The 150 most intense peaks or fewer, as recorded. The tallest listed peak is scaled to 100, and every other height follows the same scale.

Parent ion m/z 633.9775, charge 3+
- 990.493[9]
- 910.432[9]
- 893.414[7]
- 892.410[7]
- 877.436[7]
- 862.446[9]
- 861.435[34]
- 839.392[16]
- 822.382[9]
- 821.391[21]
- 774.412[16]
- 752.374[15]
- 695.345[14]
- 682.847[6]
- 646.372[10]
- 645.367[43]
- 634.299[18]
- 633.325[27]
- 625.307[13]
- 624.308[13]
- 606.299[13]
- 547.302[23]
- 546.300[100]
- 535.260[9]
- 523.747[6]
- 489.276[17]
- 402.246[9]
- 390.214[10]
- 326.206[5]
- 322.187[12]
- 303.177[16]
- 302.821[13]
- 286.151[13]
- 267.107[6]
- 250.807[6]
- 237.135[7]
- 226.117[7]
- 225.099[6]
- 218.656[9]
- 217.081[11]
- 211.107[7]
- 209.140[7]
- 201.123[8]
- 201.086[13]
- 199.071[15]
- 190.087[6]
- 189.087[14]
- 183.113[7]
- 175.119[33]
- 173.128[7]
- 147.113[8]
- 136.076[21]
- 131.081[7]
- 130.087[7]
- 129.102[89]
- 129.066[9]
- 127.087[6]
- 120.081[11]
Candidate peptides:
1) ALHSGSAAGSAESEVGSVQR (very strong)
Formula: C76H126N26O31 | Precursor error: +1.3 ppm | Explained intensity: 59% | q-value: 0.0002
Marked peaks:
| m/z | ion |
|---|---|
| 129.066 | int. AG |
| 175.119 | y1+ |
| 189.087 | int. ES-CO |
| 199.071 | int. ES-H2O |
| 201.086 | int. AE |
| 217.081 | int. ES |
| 225.099 | int. HS |
| 286.151 | y2-NH3+ |
| 303.177 | y2+ |
| 322.187 | b3+ |
| 402.246 | y3+ |
| 489.276 | y4+ |
| 535.260 | b6-H2O+ |
| 546.300 | y5+ |
| 547.302 | y5+ isotope |
| 606.299 | b7-H2O+ |
| 624.308 | b7+ |
| 645.367 | y6+ |
| 646.372 | y6+ isotope |
| 695.345 | b8+ |
| 752.374 | b9+ |
| 774.412 | y7+ |
| 821.391 | b10-H2O+ |
| 839.392 | b10+ |
| 861.435 | y8+ |
| 862.446 | y8+ isotope |
| 910.432 | b11+ |
| 990.493 | y9+ |

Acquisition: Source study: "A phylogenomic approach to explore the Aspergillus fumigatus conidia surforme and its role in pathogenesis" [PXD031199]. Sample conditions: material: conidial surface peptides (trypsin shaving); medium: potato dextrose agar. Protease: trypsin. Recorded on Q Exactive HF.